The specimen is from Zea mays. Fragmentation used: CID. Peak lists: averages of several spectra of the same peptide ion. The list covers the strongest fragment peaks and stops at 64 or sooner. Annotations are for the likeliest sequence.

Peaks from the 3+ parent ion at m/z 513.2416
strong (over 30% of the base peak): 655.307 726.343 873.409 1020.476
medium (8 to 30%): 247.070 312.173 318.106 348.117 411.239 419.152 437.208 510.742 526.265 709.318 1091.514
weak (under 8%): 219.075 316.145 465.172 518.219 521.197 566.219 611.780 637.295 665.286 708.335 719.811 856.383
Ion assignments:
* 312.173 = y(2) +HR
* 411.239 = y(3) +V
* 526.265 = y(4) +D
* 655.307 = y(5) +E
* 726.343 = y(6) +A
* 873.409 = y(7) +F
* 437.208 = y(7)^2+
* 1020.476 = y(8) +F
* 510.742 = y(8)^2+
* 1091.514 = y(9) +A
* 611.780 = y(10)^2+ +M
* 719.811 = y(12)^2+ +TD
* 316.145 = b(3) +VTD
* 518.219 = b(5) +MA
* 665.286 = b(6) +F
* 637.295 = y(5)-18
* 708.335 = y(6)-18
* 709.318 = y(6)-17
* 856.383 = y(7)-17
* 219.075 = internal DM-28
* 247.070 = internal DM
* 318.106 = internal DMA
* 348.117 = internal TDM
* 419.152 = internal TDMA
* 465.172 = internal DMAF
Sequence: VTDMAFFAEDVHR
Assignment confidence: very high
Close rivals: -
Formula: C68H100N18O21S | Share of listed intensity explained: 98% | Bond coverage: 10 of 12 | Order not fixed by the main ion series: T2-D3, H12-R13